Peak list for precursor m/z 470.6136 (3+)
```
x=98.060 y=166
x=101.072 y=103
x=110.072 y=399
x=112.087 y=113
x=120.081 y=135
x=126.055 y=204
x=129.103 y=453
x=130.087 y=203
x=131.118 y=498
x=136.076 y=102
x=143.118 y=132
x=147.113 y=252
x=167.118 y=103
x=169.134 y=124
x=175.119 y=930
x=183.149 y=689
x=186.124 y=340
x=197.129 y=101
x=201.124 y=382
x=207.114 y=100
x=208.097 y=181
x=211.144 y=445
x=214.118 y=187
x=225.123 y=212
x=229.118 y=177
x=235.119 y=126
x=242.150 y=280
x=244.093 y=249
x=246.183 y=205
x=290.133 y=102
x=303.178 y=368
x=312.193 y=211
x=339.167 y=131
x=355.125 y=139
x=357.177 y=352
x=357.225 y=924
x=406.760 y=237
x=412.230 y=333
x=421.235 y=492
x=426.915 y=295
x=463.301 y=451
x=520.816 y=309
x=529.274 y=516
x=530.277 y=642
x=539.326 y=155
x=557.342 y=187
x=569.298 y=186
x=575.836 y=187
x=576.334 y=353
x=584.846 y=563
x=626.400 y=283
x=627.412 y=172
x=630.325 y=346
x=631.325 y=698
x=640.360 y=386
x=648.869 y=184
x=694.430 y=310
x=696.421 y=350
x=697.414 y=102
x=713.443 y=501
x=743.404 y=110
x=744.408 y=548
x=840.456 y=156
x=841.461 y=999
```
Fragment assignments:
- 101.072: Q immonium
- 112.087: R-17 immonium
- 175.119: y1
- 225.123: b2-17
- 242.150: b2
- 357.177: internal QDL
- 357.225: y6(2+)
- 406.760: y7(2+)
- 463.301: y8(2+)
- 520.816: y9(2+)
- 575.836: y10-18(2+)
- 576.334: y10-17(2+)
- 584.846: y10(2+)
- 640.360: y11-17(2+)
- 648.869: y11(2+)
- 696.421: y6-17
- 713.443: y6
ID: IQQDLVPVSVRR (0.99)
Mods: none; Molecular formula: C61H108N20O18; Backbone bonds with an ion: 7 of 11; Species: Streptomyces peucetius; Observed mass: 1408.819 Da

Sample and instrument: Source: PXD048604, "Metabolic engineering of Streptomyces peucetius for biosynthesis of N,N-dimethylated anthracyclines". Origin (species): Streptomyces peucetius subsp. caesius. Proteins were subjected to digestion with trypsin. The fragmentation method was HCD, and the measurements were made on Q Exactive HF.